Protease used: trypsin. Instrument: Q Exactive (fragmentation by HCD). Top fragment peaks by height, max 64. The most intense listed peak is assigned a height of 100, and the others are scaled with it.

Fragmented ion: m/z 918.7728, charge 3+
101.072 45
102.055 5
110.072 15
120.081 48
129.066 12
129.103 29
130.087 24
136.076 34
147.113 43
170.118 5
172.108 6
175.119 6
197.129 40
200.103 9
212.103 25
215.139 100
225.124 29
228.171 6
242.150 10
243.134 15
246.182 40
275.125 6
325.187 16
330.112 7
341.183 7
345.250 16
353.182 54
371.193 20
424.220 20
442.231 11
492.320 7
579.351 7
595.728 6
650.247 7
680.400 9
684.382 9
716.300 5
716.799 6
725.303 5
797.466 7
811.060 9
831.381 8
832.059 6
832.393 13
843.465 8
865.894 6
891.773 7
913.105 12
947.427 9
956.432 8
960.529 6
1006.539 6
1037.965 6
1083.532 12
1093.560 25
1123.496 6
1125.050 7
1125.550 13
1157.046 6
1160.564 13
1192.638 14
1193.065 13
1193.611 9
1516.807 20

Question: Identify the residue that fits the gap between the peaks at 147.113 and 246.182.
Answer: The match is valine (V): gap 99.069, residue mass 99.068.

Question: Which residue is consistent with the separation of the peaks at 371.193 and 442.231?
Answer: Delta = 71.038; match: alanine (A) (residue mass 71.037).

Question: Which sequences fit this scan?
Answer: EIQAM[Oxidation]SQC[Carbamidomethyl]HHPNIVSYYTSFVVK - 0.99

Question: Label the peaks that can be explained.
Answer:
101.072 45 imm. Q
102.055 5 a1
110.072 15 imm. H
120.081 48 imm. F
129.066 12 unassigned
129.103 29 y1-18
130.087 24 y1-17
136.076 34 imm. Y
147.113 43 y1
170.118 5 unassigned
172.108 6 int(QA-28)
175.119 6 unassigned
197.129 40 unassigned
200.103 9 int(QA)
212.103 25 int(PN)
215.139 100 a2
225.124 29 b2-18
228.171 6 y2-18
242.150 10 int(IQ)
243.134 15 b2
246.182 40 y2
275.125 6 int(HH)
325.187 16 int(PNI)
330.112 7 unassigned
341.183 7 unassigned
345.250 16 y3
353.182 54 b3-18
371.193 20 b3
424.220 20 b4-18
442.231 11 b4
492.320 7 y4
579.351 7 y5
595.728 6 unassigned
650.247 7 unassigned
680.400 9 y6
684.382 9 unassigned
716.300 5 b12-18^2
716.799 6 b12-17^2
725.303 5 b12^2
797.466 7 unassigned
811.060 9 unassigned
831.381 8 b14^2
832.059 6 unassigned
832.393 13 unassigned
843.465 8 y7
865.894 6 b15-18^2
891.773 7 unassigned
913.105 12 precursor-17^3
947.427 9 b16-18^2
956.432 8 b16^2
960.529 6 unassigned
1006.539 6 unassigned
1037.965 6 b17^2
1083.532 12 y18^2
1093.560 25 y9
1123.496 6 b19-17^2
1125.050 7 y19-64^2
1125.550 13 y19-64^2 M+1
1157.046 6 y19^2
1160.564 13 unassigned
1192.638 14 y10
1193.065 13 unassigned
1193.611 9 unassigned
1516.807 20 y13

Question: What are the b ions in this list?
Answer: b2, b3, b4, b12, b14, b16 and b17.

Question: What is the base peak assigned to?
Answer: Ion a2 is the peak at m/z 215.139: the first 2 residues (EI), charge 1+, minus CO.

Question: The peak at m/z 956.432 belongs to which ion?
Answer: The signal at m/z 956.432 corresponds to b16^2, namely the first 16 residues (EIQAMSQCHHPNIVSY), charge 2+.